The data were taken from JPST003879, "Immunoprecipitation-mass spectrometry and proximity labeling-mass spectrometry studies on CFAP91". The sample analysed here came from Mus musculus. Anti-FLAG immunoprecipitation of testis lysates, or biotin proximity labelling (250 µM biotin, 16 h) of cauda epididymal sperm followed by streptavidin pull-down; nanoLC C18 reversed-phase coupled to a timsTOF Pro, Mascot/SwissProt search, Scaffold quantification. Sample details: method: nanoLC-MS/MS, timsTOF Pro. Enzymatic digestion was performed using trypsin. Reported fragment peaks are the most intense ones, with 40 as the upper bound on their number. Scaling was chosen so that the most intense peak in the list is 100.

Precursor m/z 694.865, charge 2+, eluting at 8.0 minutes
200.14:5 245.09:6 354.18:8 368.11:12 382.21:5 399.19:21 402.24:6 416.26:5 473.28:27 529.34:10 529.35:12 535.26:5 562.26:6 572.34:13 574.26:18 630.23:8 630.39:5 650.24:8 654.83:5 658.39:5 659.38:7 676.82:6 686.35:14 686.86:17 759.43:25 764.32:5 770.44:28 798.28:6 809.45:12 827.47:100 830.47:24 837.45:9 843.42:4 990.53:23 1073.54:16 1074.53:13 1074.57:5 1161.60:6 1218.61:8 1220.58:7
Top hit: (cam)-LGGNYGPTVAVQR
Confidence in the match: 70%
Other contenders: another sequence or form (prob. 30%)
Measured neutral mass: 1387.715 Da
Fragment annotation: 402.24 -> y3; 473.28 -> y4; 572.34 -> y5; 770.44 -> y7; 827.47 -> y8; 990.53 -> y9; 1161.60 -> y11; 1218.61 -> y12; 399.19 -> b4; 562.26 -> b5; 809.45 -> y8-H2O; 200.14 -> a2; 686.35 -> precursor-NH3^2